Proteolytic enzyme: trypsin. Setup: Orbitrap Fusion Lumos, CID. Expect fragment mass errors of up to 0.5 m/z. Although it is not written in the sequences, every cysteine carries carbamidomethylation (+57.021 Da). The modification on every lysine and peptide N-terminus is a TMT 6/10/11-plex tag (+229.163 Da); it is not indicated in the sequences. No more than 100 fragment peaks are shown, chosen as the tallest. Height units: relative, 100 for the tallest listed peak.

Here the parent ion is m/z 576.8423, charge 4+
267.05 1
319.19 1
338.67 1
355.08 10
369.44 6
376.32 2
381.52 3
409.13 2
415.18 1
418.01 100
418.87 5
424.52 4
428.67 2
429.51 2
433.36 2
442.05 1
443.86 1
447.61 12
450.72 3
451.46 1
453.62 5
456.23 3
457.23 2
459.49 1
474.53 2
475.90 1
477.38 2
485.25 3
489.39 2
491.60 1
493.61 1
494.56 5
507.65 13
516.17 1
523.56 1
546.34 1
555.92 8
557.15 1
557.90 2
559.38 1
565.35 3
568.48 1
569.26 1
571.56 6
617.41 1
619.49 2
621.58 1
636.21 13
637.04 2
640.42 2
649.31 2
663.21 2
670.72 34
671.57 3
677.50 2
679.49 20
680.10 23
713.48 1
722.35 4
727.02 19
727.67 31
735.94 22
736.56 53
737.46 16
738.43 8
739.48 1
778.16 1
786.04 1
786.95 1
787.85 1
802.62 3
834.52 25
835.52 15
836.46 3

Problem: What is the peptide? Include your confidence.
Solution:
- KLEALQESLPPALHGSR [0.99]

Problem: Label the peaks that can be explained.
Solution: 418.01 is y8++, 670.72 is b8-H2O++, 834.52 is y8, 735.94 is b9++, 679.49 is b8++, 727.02 is b9-H2O++, 835.52 is y8 iso1, 636.21 is b7++, 507.65 is b5++, 571.56 is b6++, 456.23 is y4, 640.42 is y6

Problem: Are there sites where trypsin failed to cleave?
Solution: Yes: after K1 (1 in all).

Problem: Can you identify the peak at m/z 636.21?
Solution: m/z 636.21 is due to b7++, that is, the first 7 residues (KLEALQE), charge 2+.

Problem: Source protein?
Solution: Nuclear prelamin A recognition factor (NARF, Q9UHQ1), residues 232 to 248.